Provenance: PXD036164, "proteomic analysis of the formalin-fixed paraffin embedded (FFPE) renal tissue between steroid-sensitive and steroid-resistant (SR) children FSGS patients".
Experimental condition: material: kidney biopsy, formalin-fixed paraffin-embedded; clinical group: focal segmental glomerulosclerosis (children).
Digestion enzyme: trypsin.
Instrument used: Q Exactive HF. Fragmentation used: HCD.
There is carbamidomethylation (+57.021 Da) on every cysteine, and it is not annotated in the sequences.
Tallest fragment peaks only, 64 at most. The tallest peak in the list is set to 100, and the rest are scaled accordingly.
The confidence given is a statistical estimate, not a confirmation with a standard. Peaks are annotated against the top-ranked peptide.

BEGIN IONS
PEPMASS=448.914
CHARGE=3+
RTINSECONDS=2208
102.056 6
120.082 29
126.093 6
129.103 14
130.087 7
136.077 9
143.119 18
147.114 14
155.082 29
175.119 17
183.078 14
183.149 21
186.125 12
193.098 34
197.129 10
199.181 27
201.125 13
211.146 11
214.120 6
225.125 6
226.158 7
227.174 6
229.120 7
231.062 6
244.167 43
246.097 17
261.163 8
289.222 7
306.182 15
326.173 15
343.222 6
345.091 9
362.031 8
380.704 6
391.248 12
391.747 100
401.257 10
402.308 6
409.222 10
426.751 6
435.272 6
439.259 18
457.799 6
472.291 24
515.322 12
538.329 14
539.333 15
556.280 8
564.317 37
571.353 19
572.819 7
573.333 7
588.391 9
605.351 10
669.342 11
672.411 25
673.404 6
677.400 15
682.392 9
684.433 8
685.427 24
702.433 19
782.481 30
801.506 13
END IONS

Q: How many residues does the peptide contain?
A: Its length is 11 residues.

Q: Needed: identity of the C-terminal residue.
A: Lysine, i.e. K.

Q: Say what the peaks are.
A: 147.114 y1, 289.222 y2, 402.308 y3, 588.391 y4, 702.433 y5, 801.506 y6, 401.257 y6 2+, 457.799 y7 2+, 572.819 y9 2+, 129.103 y1-H2O, 130.087 y1-NH3, 571.353 y4-NH3, 564.317 y9-NH3 2+, 183.078 b2-H2O, 102.056 a1

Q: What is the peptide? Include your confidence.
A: EADDIVNWLK[Methyl]K, probable, 90%